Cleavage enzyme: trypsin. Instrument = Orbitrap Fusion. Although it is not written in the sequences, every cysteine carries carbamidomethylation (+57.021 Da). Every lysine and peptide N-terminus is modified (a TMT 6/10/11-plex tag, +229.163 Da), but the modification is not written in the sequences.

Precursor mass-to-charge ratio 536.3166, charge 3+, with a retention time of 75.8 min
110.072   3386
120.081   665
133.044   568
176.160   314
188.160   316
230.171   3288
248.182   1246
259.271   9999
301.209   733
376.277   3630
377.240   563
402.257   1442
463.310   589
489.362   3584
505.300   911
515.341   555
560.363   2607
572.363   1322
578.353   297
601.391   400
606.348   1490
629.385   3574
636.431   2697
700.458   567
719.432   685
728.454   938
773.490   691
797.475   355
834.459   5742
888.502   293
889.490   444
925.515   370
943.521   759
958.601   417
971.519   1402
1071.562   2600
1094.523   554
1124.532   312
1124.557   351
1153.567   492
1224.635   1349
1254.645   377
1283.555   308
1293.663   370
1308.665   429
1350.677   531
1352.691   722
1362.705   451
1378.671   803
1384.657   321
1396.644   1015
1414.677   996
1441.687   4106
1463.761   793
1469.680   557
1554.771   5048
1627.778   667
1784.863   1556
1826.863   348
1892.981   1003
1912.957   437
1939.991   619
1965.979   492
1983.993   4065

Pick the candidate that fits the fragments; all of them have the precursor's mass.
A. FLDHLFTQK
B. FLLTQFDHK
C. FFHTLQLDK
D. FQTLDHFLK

Candidate D: FQTLDHFLK. Matched b and y fragment ions: 2 for A, 2 for B, 2 for C and 10 for D.

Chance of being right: 99%
Peak assignments:
* 110.072 = Imm-H
* 120.081 = Imm-F
* 230.171 = intact tag
* 376.277 = y1
* 377.240 = b1
* 489.362 = y2
* 505.300 = b2
* 578.353 = a3
* 606.348 = b3
* 636.431 = y3
* 719.432 = b4
* 773.490 = y4
* 834.459 = b5
* 943.521 = a6
* 971.519 = b6